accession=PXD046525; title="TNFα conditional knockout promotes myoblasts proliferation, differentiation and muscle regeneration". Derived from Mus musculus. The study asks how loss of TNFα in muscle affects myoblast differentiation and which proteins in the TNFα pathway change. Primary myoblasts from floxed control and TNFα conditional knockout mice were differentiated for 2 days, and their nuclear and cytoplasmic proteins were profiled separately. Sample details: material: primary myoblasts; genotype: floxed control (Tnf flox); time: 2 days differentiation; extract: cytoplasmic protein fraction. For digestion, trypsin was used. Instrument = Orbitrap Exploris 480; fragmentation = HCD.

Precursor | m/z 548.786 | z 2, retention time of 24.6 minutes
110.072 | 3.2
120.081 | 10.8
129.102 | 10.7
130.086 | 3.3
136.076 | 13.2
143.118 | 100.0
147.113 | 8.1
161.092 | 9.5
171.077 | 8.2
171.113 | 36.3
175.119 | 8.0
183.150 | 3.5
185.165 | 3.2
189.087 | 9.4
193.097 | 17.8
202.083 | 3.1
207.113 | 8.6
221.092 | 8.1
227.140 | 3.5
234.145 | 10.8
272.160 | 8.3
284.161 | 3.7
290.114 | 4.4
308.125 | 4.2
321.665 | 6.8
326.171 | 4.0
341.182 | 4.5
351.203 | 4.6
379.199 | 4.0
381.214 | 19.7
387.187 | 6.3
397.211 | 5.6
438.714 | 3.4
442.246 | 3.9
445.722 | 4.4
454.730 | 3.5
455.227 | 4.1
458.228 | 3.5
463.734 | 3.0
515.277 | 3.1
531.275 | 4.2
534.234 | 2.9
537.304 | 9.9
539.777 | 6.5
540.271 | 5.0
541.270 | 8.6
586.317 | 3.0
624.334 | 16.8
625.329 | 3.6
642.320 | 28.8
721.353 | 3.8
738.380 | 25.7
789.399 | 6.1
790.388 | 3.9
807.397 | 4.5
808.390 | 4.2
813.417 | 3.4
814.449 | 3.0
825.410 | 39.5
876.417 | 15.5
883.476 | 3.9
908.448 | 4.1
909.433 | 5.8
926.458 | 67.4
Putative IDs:
1. GITSNSGVFSK: confident, 99%
Molecular formula: C47H77N13O17
Calculated monoisotopic mass: 1095.5560 Da
Matched intensity: 67%
Bonds covered: 8 of 10
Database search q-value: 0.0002
Protein match: Protein disulfide-isomerase (P4hb, P09103)
Location: 187-197
Protein's organism: Mus musculus
Measured neutral mass: 1095.557 Da
Termini: one end was not made by the enzyme
Residues the ladder does not order: G1-I2, G7-V8
Assignments: 147.113 [y1], 234.145 [y2], 381.214 [y3], 537.304 [y5], 624.334 [y6], 738.380 [y7], 825.410 [y8], 926.458 [y9], 463.734 [y9 2+], 171.113 [b2], 272.160 [b3], 129.102 [y1-H2O], 130.086 [y1-NH3], 721.353 [y7-NH3], 807.397 [y8-H2O], 808.390 [y8-NH3], 908.448 [y9-H2O], 909.433 [y9-NH3], 454.730 [y9-H2O 2+], 341.182 [b4-H2O], 455.227 [b5-H2O], 143.118 [a2], 539.777 [precursor-H2O 2+], 540.271 [precursor-NH3 2+], 161.092 [int TS-CO], 171.077 [int TS-H2O], 189.087 [int TS], 202.083 [int SN], 120.081 [imm(F)]